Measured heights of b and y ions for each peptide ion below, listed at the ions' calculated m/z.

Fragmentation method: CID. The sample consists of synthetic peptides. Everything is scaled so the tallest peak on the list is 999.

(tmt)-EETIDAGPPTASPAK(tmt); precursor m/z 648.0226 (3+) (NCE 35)
272.686;120(y3++) 316.202;60(y4++) 376.276;100(y1) 447.313;80(y2) 450.771;30(y7++) 488.255;20(b2) 499.298;470(y8++) 527.808;170(y9++) 544.366;999(y3) 563.327;40(y10++)
589.303;20(b3) 620.840;180(y11++) 631.398;799(y4) 677.382;50(y12++) 702.435;180(y5) 727.906;10(y13++) 792.428;10(y14++) 803.482;10(y6) 817.414;130(b5) 888.451;350(b6)
900.535;80(y7) 945.473;949(b7) 997.588;10(y8) 1042.525;10(b8) 1139.578;10(b9) 1240.673;10(y11) 1311.663;30(b11) 1398.695;30(b12)

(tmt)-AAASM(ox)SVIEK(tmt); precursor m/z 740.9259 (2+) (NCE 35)
301.207;490(b1) 372.244;639(b2) 376.276;999(y1) 443.282;599(b3) 505.318;889(y2) 530.314;549(b4) 618.402;779(y3) 677.349;150(b5) 717.471;290(y4) 764.381;150(b6)
804.503;619(y5) 863.449;350(b7) 951.538;130(y6) 976.534;370(b8) 1038.570;330(y7) 1105.576;470(b9) 1109.607;240(y8) 1180.645;300(y9)

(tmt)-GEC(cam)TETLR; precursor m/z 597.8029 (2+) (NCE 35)
175.119;177(y1) 287.192;101(b1) 288.203;51(y2) 310.174;25(y5++) 389.251;582(y3) 390.189;89(y6++) 416.234;240(b2) 518.293;126(y4) 576.265;632(b3) 619.341;89(y5)
677.313;164(b4) 779.372;266(y6) 806.355;999(b5) 907.403;531(b6) 908.414;228(y7) 1020.487;557(b7)

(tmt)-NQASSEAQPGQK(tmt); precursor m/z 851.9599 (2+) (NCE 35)
344.213;40(b1) 376.276;100(y1) 472.272;100(b2) 504.334;10(y2) 543.309;110(b3) 561.356;30(y3) 630.341;90(b4) 658.409;999(y4) 717.373;40(b5) 786.467;100(y5)
846.415;40(b6) 857.504;20(y6) 917.453;120(b7) 986.547;30(y7) 1045.511;639(b8) 1073.579;80(y8) 1160.611;130(y9) 1199.585;30(b10) 1231.648;40(y10) 1327.644;60(b11)
1359.707;20(y11)